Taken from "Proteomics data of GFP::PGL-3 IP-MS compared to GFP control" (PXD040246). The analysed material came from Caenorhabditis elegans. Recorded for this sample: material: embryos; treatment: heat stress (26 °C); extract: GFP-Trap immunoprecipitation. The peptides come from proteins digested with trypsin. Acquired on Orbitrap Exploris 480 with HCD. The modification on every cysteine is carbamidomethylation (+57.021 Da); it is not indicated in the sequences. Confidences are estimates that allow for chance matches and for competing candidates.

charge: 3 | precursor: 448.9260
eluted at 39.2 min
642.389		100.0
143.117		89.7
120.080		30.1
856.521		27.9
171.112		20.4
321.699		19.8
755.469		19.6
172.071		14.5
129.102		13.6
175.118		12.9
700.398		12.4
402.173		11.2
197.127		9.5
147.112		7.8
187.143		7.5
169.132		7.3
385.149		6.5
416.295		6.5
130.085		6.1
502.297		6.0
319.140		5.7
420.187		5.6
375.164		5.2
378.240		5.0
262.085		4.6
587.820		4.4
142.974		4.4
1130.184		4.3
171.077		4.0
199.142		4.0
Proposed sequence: AVGNFTIPEIKR
Confidence: near certain
Next best: -
PTMs: none
Elemental formula: C61H101N17O17
Precursor error: +0.0 ppm
Intensity explained: 76%
Bonds covered: 7 of 11
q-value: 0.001
Species: Caenorhabditis elegans
Neutral mass: 1343.756 Da
Order taken from the database: A1-V2, G3-N4, P8-E9, I10-K11
Ion assignments: 120.080 [imm F]; 143.117 [a2+]; 171.112 [b2+]; 172.071 [int GN]; 175.118 [y1+]; 319.140 [int GNF]; 321.699 [y5++]; 378.240 [y6++]; 416.295 [y3+]; 420.187 [int GNFT]; 502.297 [y8++]; 642.389 [y5+]; 755.469 [y6+]; 856.521 [y7+]